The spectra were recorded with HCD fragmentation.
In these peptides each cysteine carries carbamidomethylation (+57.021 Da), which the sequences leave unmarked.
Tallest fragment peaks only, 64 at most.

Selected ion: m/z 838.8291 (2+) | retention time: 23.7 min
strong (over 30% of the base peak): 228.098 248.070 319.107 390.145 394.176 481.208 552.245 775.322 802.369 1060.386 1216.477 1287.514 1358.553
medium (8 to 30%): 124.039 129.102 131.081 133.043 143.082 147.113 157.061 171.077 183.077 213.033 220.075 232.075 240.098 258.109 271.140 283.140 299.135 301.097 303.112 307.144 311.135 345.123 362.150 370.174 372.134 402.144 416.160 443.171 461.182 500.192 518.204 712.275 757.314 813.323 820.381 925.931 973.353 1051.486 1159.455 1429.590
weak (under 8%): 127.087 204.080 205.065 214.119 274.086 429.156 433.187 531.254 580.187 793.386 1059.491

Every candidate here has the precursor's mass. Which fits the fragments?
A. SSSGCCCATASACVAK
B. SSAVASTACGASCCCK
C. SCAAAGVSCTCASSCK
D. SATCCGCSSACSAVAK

Answer: C

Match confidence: very high
What each peak is:
129.102 y1-H2O
133.043 C(cam) immonium
143.082 internal-AA
147.113 y1
204.080 internal-CA-CO
214.119 internal-AAA
220.075 a2
232.075 internal-CA
248.070 b2
271.140 internal-AAAG
301.097 b3-H2O
303.112 internal-CAA
307.144 y2
319.107 b3
362.150 a4
372.134 b4-H2O
390.145 b4
394.176 y3
433.187 a5
443.171 b5-H2O
461.182 b5
481.208 y4
500.192 b6-H2O
518.204 b6
552.245 y5
712.275 y6
813.323 y7
973.353 y8
1060.386 y9
1159.455 y10
1216.477 y11
1287.514 y12
1358.553 y13
1429.590 y14